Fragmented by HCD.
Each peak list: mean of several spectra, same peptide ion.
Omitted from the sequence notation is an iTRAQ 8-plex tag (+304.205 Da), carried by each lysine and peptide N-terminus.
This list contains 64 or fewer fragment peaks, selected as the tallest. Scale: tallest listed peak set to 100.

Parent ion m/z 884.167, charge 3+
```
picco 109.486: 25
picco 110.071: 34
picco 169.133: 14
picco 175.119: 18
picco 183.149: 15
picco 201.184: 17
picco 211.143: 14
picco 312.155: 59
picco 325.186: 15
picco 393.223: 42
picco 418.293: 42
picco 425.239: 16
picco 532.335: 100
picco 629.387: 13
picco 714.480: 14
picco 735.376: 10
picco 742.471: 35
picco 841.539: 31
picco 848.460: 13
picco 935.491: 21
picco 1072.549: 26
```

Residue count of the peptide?
The peptide has 21 residues.

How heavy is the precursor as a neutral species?
By the relation M = (m/z − 1.00728) × 3, M is 2649.479 Da.

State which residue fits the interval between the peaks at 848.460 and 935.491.
The observed gap, 87.031, agrees with the residue mass of serine (S), 87.032.

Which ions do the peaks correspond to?
175.119 (y1); 393.223 (y3); 735.376 (y6); 848.460 (y7); 935.491 (y8); 1072.549 (y9); 418.293 (b1); 532.335 (b2); 629.387 (b3); 742.471 (b4); 841.539 (b5); 714.480 (a4); 183.149 (int PL-CO); 211.143 (int PL); 312.155 (int PVD); 325.186 (int NPL); 425.239 (int PVDL); 110.071 (immonium H)

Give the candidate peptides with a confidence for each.
INPLVPVDLVVDHSIQVDFAR (confidence 99%)

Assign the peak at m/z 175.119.
That's y1 at m/z 175.119, in other words the last residue (R), charge 1+.